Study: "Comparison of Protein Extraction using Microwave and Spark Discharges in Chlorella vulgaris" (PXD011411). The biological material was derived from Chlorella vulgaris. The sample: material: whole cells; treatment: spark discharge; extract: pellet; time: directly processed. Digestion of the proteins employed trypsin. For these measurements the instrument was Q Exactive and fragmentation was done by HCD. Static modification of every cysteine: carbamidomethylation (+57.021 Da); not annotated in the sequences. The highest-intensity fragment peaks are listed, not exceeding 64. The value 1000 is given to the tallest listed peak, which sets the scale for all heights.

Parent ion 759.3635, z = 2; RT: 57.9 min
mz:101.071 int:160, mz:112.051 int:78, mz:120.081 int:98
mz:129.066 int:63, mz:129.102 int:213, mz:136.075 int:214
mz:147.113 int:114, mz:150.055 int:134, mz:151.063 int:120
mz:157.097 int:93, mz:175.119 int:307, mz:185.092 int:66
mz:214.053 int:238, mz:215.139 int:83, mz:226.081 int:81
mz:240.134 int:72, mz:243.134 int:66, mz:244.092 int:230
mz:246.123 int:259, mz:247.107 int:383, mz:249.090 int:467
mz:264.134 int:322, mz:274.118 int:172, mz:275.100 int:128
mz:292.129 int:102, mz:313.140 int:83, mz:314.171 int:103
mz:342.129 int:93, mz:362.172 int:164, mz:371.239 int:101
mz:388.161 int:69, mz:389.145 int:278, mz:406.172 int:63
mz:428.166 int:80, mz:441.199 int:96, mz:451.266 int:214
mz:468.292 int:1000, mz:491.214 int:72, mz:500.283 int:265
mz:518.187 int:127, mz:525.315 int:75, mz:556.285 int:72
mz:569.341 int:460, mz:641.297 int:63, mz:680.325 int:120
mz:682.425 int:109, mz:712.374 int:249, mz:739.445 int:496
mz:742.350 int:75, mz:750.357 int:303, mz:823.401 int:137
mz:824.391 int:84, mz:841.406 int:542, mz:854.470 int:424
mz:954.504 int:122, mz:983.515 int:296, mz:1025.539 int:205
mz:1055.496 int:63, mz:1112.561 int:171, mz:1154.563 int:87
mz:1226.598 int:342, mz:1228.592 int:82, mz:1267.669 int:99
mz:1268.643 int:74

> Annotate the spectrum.
y1 175.119, y3 371.239, y4 468.292, y5 569.341, y6 682.425, y7 739.445, y8 854.470, y9 983.515, y10 1112.561, y11 1226.598, b2 292.129, b3 406.172, y4-NH3 451.266, b2-H2O 274.118, b2-NH3 275.100, b3-H2O 388.161, b3-NH3 389.145, b4-NH3 518.187, a1 101.071, a2 264.134, precursor-H2O 2+ 750.357, int. IT 215.139, int. NE-H2O 226.081, int. NE 244.092, imm(Y) 136.075

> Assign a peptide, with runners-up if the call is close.
  QYNEEN[Deamidated]GITPPVR (99%)

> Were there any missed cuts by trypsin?
None were missed.